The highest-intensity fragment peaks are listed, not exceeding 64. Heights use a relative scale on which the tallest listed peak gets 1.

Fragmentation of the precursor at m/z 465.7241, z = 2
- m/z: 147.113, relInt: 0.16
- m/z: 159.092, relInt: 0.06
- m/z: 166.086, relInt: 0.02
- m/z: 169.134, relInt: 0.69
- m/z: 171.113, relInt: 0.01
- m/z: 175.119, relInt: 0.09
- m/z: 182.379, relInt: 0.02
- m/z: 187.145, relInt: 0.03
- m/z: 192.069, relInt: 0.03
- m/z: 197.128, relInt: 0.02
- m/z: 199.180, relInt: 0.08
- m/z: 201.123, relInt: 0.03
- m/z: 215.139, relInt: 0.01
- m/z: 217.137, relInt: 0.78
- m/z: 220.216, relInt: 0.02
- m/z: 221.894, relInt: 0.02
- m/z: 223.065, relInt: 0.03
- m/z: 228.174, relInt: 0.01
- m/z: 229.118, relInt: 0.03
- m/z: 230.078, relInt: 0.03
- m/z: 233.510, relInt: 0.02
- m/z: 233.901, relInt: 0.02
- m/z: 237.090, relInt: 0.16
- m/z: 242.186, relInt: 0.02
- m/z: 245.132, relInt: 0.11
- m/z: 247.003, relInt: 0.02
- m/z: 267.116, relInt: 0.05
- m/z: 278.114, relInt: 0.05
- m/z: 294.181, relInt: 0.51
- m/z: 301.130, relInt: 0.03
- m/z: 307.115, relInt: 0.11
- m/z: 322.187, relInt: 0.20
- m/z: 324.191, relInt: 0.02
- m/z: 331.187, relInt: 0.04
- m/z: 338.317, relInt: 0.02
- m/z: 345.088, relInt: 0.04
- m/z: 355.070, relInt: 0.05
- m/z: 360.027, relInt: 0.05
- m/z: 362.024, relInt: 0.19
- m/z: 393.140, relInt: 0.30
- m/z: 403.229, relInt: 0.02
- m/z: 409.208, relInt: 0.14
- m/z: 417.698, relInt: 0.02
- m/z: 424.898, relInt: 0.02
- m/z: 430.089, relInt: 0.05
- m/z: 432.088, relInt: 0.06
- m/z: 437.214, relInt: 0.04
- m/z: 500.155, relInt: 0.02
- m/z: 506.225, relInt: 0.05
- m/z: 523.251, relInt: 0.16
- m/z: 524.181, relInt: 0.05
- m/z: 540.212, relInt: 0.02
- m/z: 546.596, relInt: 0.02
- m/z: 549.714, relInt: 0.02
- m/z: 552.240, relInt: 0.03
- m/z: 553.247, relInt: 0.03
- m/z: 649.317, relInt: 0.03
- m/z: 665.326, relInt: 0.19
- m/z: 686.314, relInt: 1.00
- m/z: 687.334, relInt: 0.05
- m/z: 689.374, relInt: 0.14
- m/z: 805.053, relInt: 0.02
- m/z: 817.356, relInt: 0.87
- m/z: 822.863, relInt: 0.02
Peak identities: 147.113 y1, 294.181 y2, 409.208 y3, 523.251 y4, 686.314 y5, 817.356 y6, 245.132 b2, 506.225 y4-17, 217.137 a2, 230.078 internal ND, 278.114 internal YN, 393.140 internal YND, 524.181 internal MYND, 540.212 internal YNDF
Candidate: IMYNDFK (prob. 99%)
Modifications: none
Molecular formula: C43H63N9O12S
Mass error: +2.1 ppm
Matched intensity: 59%
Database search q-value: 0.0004
Precursor neutral mass: 929.434 Da

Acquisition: The sample material stems from Mus musculus. Desthiobiotinylated in vitro transcribed RNA probes on streptavidin beads incubated with differentiated CAD or N2a cell lysate; eluates TCA-precipitated, microwave-assisted trypsin digestion; nanoAcquity UPLC with Q Exactive, HCD; MaxQuant label-free. Sample conditions: material: RNA pull-down eluate from differentiated neuronal cell lysate; extract: desthiobiotinylated RNA affinity purification. Digestion of the proteins employed trypsin. The experiment used Q Exactive HF as its mass spectrometer. Note that fragments of known charge are reported as if singly charged.